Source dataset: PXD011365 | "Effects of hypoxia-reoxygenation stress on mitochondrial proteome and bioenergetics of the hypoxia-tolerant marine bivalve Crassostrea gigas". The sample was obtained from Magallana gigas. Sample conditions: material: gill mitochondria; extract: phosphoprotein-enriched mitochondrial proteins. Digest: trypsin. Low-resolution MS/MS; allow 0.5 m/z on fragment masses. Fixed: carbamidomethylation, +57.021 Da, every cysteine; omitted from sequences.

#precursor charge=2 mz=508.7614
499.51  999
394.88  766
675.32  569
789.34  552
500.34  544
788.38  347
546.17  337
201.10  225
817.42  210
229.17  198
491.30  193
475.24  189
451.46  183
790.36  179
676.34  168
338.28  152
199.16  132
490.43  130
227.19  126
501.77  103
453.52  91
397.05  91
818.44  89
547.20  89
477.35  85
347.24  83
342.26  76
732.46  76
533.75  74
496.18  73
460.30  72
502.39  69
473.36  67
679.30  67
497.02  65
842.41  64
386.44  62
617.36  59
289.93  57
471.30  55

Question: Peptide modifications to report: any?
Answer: No, none to report.

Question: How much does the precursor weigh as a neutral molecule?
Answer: 1015.508 Da, from (m/z − 1.00728) × 2.

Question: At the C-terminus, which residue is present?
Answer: R, arginine.

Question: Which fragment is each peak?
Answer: 475.24 -> y_3, 546.17 -> y_4, 675.32 -> y_5, 788.38 -> y_6, 394.88 -> y_6 2+, 451.46 -> y_7 2+, 229.17 -> b_2, 342.26 -> b_3, 471.30 -> b_4, 679.30 -> b_6, 842.41 -> b_7, 201.10 -> a_2, 338.28 -> y_2 or y_5 2+, 499.51 -> prec-H2O 2+, 547.20 -> y_4 isotope, 676.34 -> y_5 isotope

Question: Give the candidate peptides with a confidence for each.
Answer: DIIEAHYR, very strong